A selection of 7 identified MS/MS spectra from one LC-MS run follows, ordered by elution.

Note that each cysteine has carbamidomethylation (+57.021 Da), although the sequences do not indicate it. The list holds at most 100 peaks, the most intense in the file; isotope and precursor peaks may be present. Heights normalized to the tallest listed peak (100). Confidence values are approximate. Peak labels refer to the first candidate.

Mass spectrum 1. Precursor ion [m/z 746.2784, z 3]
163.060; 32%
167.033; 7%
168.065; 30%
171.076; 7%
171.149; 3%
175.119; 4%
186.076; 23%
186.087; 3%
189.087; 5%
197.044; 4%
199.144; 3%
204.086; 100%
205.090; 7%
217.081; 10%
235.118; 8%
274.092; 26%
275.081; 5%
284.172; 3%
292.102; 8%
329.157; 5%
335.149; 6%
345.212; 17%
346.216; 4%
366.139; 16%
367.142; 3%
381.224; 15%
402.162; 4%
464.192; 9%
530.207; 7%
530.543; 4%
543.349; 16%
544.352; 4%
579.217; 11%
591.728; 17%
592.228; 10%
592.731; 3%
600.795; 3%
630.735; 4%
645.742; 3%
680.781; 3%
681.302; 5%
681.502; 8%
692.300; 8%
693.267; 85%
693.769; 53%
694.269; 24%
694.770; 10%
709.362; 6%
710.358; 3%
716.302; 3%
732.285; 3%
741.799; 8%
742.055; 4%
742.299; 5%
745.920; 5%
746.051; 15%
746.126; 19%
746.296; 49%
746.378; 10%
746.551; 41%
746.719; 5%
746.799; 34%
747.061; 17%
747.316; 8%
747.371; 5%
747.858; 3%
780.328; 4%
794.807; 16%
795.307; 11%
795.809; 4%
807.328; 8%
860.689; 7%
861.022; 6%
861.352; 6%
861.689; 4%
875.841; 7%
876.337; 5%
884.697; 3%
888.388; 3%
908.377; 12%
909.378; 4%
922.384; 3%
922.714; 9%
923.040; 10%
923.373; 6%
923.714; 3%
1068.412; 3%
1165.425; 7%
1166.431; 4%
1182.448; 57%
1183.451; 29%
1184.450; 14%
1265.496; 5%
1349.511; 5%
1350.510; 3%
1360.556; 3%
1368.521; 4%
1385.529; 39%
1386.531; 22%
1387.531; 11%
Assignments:
175.12	y1 +R
335.15	y2 +C
464.19	y3 +E
579.22	y4 +D
692.30	y5 +I
807.33	y6 +D
908.38	y7 +T
1068.41	y8 +C
275.08	b2 +NC
168.07	oxonium HexNAc-2H2O
186.08	oxonium HexNAc-H2O
204.09	oxonium HexNAc
366.14	oxonium HexHexNAc
530.21	Y2(3+)
591.73	Y0(2+)
693.27	Y1(2+)
794.81	Y2(2+)
875.84	Y3(2+)
1182.45	Y0
1385.53	Y1
189.09	internal-TD-CO
217.08	internal-TD
205.09	oxonium HexNAc 13C
367.14	oxonium HexHexNAc 13C
530.54	Y2(3+) 13C
592.23	Y0(2+) 13C
592.73	Y0(2+) 13C2
693.77	Y1(2+) 13C
694.27	Y1(2+) 13C2
694.77	Y1(2+) 13C3
795.31	Y2(2+) 13C
795.81	Y2(2+) 13C2
876.34	Y3(2+) 13C
909.38	y7 13C
1183.45	Y0 13C
1184.45	Y0 13C2
1386.53	Y1 13C
1387.53	Y1 13C2
Peptide call: NCTDIDECR with an N-glycan of about 1054 Da, composition not settled
P(correct): 90%
Precursor neutral mass: 2235.813 Da

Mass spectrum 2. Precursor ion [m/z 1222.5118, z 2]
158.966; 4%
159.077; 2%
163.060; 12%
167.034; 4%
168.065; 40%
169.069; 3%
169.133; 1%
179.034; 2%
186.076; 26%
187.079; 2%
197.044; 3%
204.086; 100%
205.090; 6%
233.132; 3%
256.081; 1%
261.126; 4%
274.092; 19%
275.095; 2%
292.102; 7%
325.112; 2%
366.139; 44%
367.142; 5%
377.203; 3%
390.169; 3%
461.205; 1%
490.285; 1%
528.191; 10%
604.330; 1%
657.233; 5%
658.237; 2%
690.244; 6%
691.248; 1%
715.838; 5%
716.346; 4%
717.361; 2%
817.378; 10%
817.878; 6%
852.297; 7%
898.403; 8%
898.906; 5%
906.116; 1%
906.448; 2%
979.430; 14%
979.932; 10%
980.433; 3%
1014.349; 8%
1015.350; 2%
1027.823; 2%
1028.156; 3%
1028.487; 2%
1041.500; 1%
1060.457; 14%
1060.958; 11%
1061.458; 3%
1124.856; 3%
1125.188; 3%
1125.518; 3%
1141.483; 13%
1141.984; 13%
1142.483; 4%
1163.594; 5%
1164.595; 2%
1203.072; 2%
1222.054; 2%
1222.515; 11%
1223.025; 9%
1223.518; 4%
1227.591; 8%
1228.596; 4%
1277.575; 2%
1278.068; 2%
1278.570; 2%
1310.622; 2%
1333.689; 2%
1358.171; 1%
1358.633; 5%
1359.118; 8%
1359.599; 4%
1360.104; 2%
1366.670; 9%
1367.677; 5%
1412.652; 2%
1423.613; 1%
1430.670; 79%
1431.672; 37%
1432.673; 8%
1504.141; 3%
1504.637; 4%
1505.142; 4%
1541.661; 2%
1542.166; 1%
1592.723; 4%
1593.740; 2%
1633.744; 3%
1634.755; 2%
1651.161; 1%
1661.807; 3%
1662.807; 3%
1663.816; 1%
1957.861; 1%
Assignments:
377.20	y3 +TEK
490.29	y4 +L
604.33	y5 +N
261.13	b2 +M(ox)L
390.17	b3 +E
461.21	b4 +A
233.13	a2
168.07	oxonium HexNAc-2H2O
186.08	oxonium HexNAc-H2O
204.09	oxonium HexNAc
366.14	oxonium HexHexNAc
528.19	oxonium Hex2HexNAc
715.84	Y1(2+)
817.38	Y2(2+)
898.40	Y3(2+)
979.43	Y4(2+)
1060.46	Y5(2+)
1227.59	Y0
1430.67	Y1
1633.74	Y2
1957.86	Y4
1222.52	prec(2+)
169.07	oxonium HexNAc-2H2O 13C
187.08	oxonium HexNAc-H2O 13C
205.09	oxonium HexNAc 13C
367.14	oxonium HexHexNAc 13C
716.35	Y1(2+) 13C
817.88	Y2(2+) 13C
898.91	Y3(2+) 13C
979.93	Y4(2+) 13C
980.43	Y4(2+) 13C2
1060.96	Y5(2+) 13C
1061.46	Y5(2+) 13C2
1223.03	prec(2+) 13C
1223.52	prec(2+) 13C2
1228.60	Y0 13C
1431.67	Y1 13C
1432.67	Y1 13C2
1634.76	Y2 13C
Peptide call: M(ox)LEAYNLTEK, glycosylated (about 1216 Da of glycan, composition uncertain)
P(correct): 90%
Precursor neutral mass: 2443.009 Da

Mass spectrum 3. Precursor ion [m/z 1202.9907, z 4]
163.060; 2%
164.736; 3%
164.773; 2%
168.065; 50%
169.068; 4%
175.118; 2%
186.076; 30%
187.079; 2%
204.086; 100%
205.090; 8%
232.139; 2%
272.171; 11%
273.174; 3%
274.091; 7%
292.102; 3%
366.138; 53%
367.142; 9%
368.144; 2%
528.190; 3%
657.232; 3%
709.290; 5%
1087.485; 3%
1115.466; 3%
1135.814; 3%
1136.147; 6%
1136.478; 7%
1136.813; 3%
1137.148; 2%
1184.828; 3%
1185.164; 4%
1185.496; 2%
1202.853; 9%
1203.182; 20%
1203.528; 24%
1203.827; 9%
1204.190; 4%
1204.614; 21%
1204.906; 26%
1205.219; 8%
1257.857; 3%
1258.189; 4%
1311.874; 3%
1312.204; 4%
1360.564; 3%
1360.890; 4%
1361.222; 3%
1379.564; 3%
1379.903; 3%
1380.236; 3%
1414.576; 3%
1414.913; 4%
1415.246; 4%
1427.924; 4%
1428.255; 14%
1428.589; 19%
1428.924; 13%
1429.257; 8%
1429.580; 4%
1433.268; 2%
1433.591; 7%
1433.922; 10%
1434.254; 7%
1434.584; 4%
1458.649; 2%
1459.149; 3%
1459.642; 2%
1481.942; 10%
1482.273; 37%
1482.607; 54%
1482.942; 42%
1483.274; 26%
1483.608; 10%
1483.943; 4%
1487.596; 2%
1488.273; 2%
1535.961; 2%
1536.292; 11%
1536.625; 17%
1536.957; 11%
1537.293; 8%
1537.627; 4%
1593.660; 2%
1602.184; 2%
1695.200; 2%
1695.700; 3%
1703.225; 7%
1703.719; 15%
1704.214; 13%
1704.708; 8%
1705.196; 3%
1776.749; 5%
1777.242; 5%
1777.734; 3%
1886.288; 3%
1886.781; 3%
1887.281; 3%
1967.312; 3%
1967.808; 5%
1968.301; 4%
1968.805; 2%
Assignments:
175.12	y1 +R
232.14	y2 +G
709.29	y6
1115.47	b11
168.07	oxonium HexNAc-2H2O
186.08	oxonium HexNAc-H2O
204.09	oxonium HexNAc
366.14	oxonium HexHexNAc
528.19	oxonium Hex2HexNAc
1135.81	Y1(3+)
1703.23	Y1(2+)
169.07	oxonium HexNAc-2H2O 13C
187.08	oxonium HexNAc-H2O 13C
205.09	oxonium HexNAc 13C
367.14	oxonium HexHexNAc 13C
368.14	oxonium HexHexNAc 13C2
1136.15	Y1(3+) 13C
1136.48	Y1(3+) 13C2
1136.81	Y1(3+) 13C3
1703.72	Y1(2+) 13C
1704.21	Y1(2+) 13C2
1704.71	Y1(2+) 13C3
Peptide call: GGNSNGALCHFPFLYNNHNYTDCTSEGR carrying about 1607 Da of N-glycan of unsettled composition
P(correct): 90%
Precursor neutral mass: 4807.934 Da

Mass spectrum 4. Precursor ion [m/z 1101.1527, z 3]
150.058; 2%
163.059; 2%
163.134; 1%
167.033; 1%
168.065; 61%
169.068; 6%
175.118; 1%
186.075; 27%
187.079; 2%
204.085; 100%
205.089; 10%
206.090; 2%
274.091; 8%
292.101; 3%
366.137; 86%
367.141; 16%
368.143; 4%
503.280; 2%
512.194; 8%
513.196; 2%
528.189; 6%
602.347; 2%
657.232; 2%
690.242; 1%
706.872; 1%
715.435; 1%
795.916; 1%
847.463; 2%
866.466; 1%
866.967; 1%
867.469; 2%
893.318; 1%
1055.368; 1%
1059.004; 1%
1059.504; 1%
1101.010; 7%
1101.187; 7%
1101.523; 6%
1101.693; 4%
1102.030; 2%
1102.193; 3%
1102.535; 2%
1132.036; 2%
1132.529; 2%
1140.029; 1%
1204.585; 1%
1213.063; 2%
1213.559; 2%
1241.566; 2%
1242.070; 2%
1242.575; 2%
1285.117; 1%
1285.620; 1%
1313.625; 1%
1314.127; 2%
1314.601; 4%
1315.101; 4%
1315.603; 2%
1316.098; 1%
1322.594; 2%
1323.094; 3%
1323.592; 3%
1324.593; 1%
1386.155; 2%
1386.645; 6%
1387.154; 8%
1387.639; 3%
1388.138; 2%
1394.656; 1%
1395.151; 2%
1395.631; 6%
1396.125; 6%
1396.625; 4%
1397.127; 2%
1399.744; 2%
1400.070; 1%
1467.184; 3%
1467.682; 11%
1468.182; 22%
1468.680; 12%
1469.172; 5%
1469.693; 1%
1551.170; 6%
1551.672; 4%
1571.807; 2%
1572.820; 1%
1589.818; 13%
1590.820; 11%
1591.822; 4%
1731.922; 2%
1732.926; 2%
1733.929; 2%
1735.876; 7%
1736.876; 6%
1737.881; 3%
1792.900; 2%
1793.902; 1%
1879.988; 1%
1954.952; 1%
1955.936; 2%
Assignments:
503.28	y4
602.35	y5 +V
715.44	y6 +L
866.47	b8-H2O
168.07	oxonium HexNAc-2H2O
186.08	oxonium HexNAc-H2O
204.09	oxonium HexNAc
366.14	oxonium HexHexNAc
512.19	oxonium HexHexNAcFuc
528.19	oxonium Hex2HexNAc
1059.00	Y4(2+)
1140.03	Y5(2+)
1589.82	Y1
1735.88	Y1+Fuc
1792.90	Y2
1954.95	Y3
169.07	oxonium HexNAc-2H2O 13C
187.08	oxonium HexNAc-H2O 13C
205.09	oxonium HexNAc 13C
206.09	oxonium HexNAc 13C2
367.14	oxonium HexHexNAc 13C
368.14	oxonium HexHexNAc 13C2
513.20	oxonium HexHexNAcFuc 13C
1059.50	Y4(2+) 13C
1590.82	Y1 13C
1591.82	Y1 13C2
1736.88	Y1+Fuc 13C
1737.88	Y1+Fuc 13C2
1793.90	Y2 13C
Peptide call: EVNDTLLVNELK with an N-glycan of about 1915 Da, composition not settled
P(correct): 90%
Precursor neutral mass: 3300.436 Da

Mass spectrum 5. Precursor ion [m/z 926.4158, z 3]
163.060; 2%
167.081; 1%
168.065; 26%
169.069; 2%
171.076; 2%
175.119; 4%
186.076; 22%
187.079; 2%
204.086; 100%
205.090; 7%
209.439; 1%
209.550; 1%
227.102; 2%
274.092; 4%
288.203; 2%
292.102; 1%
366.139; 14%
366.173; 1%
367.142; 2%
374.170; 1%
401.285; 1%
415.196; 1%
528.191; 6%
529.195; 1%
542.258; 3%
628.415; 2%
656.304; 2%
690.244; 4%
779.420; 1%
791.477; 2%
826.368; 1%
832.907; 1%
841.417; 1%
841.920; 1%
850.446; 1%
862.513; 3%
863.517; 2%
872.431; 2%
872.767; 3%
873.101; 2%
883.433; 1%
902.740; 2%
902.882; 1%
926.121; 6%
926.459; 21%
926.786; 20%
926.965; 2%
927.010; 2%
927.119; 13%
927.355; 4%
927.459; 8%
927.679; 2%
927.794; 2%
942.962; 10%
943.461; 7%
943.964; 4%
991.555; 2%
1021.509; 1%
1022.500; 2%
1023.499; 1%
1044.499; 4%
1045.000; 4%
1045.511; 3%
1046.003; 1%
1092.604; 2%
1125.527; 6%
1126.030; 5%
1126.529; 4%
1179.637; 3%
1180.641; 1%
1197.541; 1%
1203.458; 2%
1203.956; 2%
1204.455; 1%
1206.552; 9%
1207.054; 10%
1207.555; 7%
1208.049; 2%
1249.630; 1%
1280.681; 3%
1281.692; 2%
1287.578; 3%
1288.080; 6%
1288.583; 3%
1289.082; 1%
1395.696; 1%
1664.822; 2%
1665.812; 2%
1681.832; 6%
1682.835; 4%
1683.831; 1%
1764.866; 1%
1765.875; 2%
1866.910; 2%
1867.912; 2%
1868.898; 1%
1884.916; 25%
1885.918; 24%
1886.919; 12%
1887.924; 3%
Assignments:
175.12	y1 +R
288.20	y2 +L
401.29	y3 +L
628.42	y5 +NL
791.48	y6 +Y
862.51	y7 +A
991.56	y8 +E
1092.60	y9 +T
1179.64	y10 +S
1280.68	y11 +T
168.07	oxonium HexNAc-2H2O
186.08	oxonium HexNAc-H2O
204.09	oxonium HexNAc
366.14	oxonium HexHexNAc
528.19	oxonium Hex2HexNAc
841.42	Y0(2+)
942.96	Y1(2+)
1044.50	Y2(2+)
1125.53	Y3(2+)
1206.55	Y4(2+)
1287.58	Y5(2+)
1681.83	Y0
1884.92	Y1
169.07	oxonium HexNAc-2H2O 13C
187.08	oxonium HexNAc-H2O 13C
205.09	oxonium HexNAc 13C
367.14	oxonium HexHexNAc 13C
529.20	oxonium Hex2HexNAc 13C
841.92	Y0(2+) 13C
863.52	y7 13C
943.46	Y1(2+) 13C
943.96	Y1(2+) 13C2
1045.00	Y2(2+) 13C
1045.51	Y2(2+) 13C2
1126.03	Y3(2+) 13C
1126.53	Y3(2+) 13C2
1180.64	y10 13C
1207.05	Y4(2+) 13C
1207.56	Y4(2+) 13C2
1208.05	Y4(2+) 13C3
1281.69	y11 13C
1288.08	Y5(2+) 13C
1288.58	Y5(2+) 13C2
1289.08	Y5(2+) 13C3
1682.84	Y0 13C
1683.83	Y0 13C2
1885.92	Y1 13C
1886.92	Y1 13C2
1887.92	Y1 13C3
Peptide call: TAN(HexNAc3Hex3)DTSTEAYNLLLR
P(correct): 90%
Elemental formula: C113H185N23O57; Precursor mass error: -1.0 ppm; Precursor neutral mass: 2776.226 Da

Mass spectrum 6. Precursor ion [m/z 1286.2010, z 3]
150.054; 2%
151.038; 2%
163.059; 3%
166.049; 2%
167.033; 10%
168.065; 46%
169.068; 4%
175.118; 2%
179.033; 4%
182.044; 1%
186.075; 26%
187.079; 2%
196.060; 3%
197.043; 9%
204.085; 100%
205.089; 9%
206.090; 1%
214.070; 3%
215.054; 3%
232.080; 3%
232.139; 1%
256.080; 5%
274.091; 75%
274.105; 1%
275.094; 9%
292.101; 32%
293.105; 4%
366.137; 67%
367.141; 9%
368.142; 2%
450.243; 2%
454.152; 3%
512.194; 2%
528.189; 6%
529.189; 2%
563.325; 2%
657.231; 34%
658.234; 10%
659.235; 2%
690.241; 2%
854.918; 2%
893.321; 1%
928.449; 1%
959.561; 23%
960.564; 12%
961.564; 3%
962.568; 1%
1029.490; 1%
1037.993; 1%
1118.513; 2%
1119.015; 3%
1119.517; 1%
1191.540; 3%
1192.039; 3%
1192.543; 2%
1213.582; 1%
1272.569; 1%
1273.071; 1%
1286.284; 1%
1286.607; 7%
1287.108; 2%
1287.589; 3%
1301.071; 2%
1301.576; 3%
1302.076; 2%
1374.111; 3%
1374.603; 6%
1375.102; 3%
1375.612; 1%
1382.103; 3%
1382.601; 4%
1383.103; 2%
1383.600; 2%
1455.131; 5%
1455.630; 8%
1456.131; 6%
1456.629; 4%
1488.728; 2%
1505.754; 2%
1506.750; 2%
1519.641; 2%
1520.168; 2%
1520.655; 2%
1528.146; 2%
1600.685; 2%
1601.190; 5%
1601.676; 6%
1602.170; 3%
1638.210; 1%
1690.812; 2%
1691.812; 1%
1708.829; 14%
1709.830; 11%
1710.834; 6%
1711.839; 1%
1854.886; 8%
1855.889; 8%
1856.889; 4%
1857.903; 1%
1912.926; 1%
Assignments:
175.12	y1 +R
232.14	y2 +G
450.24	y4 +AF
563.33	y5 +I
959.56	y9
168.07	oxonium HexNAc-2H2O
186.08	oxonium HexNAc-H2O
204.09	oxonium HexNAc
274.09	oxonium NeuAc-H2O
292.10	oxonium NeuAc
366.14	oxonium HexHexNAc
512.19	oxonium HexHexNAcFuc
528.19	oxonium Hex2HexNAc
657.23	oxonium HexHexNAcNeuAc
854.92	Y1(2+)
1029.49	Y2+Fuc(2+)
1118.51	Y4(2+)
1505.75	Y0
1708.83	Y1
1854.89	Y1+Fuc
169.07	oxonium HexNAc-2H2O 13C
187.08	oxonium HexNAc-H2O 13C
205.09	oxonium HexNAc 13C
206.09	oxonium HexNAc 13C2
275.09	oxonium NeuAc-H2O 13C
293.11	oxonium NeuAc 13C
367.14	oxonium HexHexNAc 13C
368.14	oxonium HexHexNAc 13C2
529.19	oxonium Hex2HexNAc 13C
658.23	oxonium HexHexNAcNeuAc 13C
659.24	oxonium HexHexNAcNeuAc 13C2
960.56	y9 13C
961.56	y9 13C2
962.57	y9 13C3
1119.02	Y4(2+) 13C
1119.52	Y4(2+) 13C2
1506.75	Y0 13C
1709.83	Y1 13C
1710.83	Y1 13C2
1711.84	Y1 13C3
1855.89	Y1+Fuc 13C
1856.89	Y1+Fuc 13C2
1857.90	Y1+Fuc 13C3
Peptide call: EN(HexNAc4Hex5Fuc1NeuAc2)TSDPSLVIAFGR
P(correct): 90%
Elemental formula: C155H250N24O88; Precursor mass error: -0.4 ppm; Precursor neutral mass: 3855.581 Da

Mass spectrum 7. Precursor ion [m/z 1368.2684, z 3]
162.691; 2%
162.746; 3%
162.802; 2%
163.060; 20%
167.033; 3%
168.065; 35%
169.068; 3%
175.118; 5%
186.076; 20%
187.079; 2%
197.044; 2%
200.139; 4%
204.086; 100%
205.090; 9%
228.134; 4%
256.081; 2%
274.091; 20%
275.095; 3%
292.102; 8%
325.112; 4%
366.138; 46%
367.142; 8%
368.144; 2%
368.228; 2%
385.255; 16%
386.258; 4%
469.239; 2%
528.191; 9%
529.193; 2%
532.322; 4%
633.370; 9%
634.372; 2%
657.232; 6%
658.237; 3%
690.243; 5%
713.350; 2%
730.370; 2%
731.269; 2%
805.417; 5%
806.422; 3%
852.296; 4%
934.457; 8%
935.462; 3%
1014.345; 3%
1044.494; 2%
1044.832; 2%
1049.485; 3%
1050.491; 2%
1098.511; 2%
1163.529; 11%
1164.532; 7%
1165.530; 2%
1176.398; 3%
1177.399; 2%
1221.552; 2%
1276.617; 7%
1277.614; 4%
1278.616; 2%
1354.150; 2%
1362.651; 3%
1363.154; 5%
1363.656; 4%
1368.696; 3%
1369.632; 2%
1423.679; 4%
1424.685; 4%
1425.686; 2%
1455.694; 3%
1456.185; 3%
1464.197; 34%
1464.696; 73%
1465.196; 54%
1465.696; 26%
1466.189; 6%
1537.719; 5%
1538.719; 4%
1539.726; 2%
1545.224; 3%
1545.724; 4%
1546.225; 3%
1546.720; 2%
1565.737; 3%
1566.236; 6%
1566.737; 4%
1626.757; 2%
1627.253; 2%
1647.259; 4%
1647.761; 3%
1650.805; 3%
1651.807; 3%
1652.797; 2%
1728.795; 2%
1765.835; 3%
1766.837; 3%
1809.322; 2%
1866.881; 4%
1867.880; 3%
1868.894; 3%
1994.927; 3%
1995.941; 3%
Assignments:
175.12	y1 +R
385.26	y3 +PL
532.32	y4 +F
633.37	y5 +T
805.42	y7 +GD
934.46	y8 +E
1049.49	y9 +D
1163.53	y10 +N
1276.62	y11 +I
1423.68	y12 +F
1537.72	y13 +N
1650.81	y14 +L
1765.84	y15 +D
1866.88	y16 +T
1994.93	y17 +Q
228.13	b2 +NI
730.37	b8
368.23	y3-NH3
469.24	b5-H2O
713.35	b8-NH3
200.14	a2
168.07	oxonium HexNAc-2H2O
186.08	oxonium HexNAc-H2O
204.09	oxonium HexNAc
366.14	oxonium HexHexNAc
528.19	oxonium Hex2HexNAc
1362.65	Y0(2+)
1464.20	Y1(2+)
1565.74	Y2(2+)
169.07	oxonium HexNAc-2H2O 13C
187.08	oxonium HexNAc-H2O 13C
205.09	oxonium HexNAc 13C
367.14	oxonium HexHexNAc 13C
368.14	oxonium HexHexNAc 13C2
386.26	y3 13C
529.19	oxonium Hex2HexNAc 13C
634.37	y5 13C
806.42	y7 13C
935.46	y8 13C
1050.49	y9 13C
1164.53	y10 13C
1165.53	y10 13C2
1277.61	y11 13C
1278.62	y11 13C2
1363.15	Y0(2+) 13C
1363.66	Y0(2+) 13C2
1424.69	y12 13C
1425.69	y12 13C2
1464.70	Y1(2+) 13C
1465.20	Y1(2+) 13C2
1465.70	Y1(2+) 13C3
1538.72	y13 13C
1539.73	y13 13C2
1566.24	Y2(2+) 13C
1566.74	Y2(2+) 13C2
1651.81	y14 13C
1652.80	y14 13C2
1766.84	y15 13C
1867.88	y16 13C
1868.89	y16 13C2
1995.94	y17 13C
Peptide call: NISTATAAQTDLNFINDEGDTFPLR carrying about 1378 Da of N-glycan of unsettled composition
P(correct): 90%
Precursor neutral mass: 4101.783 Da

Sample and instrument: The peptides result from digestion with trypsin. The data were collected using HCD fragmentation.